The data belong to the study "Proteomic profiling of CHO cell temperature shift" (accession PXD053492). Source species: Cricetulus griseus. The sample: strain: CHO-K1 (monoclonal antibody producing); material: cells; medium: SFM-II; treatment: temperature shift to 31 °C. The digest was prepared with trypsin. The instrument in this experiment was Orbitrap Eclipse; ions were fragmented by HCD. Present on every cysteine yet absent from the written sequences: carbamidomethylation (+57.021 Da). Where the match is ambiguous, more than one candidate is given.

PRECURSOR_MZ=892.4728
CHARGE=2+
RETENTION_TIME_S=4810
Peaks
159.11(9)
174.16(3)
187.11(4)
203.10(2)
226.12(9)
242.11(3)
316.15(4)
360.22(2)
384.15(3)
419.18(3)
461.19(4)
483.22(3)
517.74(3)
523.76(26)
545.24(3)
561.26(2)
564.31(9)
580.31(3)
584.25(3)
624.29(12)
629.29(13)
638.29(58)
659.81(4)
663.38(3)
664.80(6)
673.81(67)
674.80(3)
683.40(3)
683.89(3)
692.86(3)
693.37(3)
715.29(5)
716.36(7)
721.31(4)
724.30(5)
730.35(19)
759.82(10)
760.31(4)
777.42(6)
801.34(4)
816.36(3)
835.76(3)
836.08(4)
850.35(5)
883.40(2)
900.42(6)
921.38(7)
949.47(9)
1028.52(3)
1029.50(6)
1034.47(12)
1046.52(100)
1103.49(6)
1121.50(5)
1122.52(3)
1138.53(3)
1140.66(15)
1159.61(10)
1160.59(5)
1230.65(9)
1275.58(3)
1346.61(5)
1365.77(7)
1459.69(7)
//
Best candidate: TTDTPQPLENSLLVQK 0.60 or something else 0.40
Peaks accounted for:
203.10  b2
419.18  b4
1140.66  y10
1365.77  y12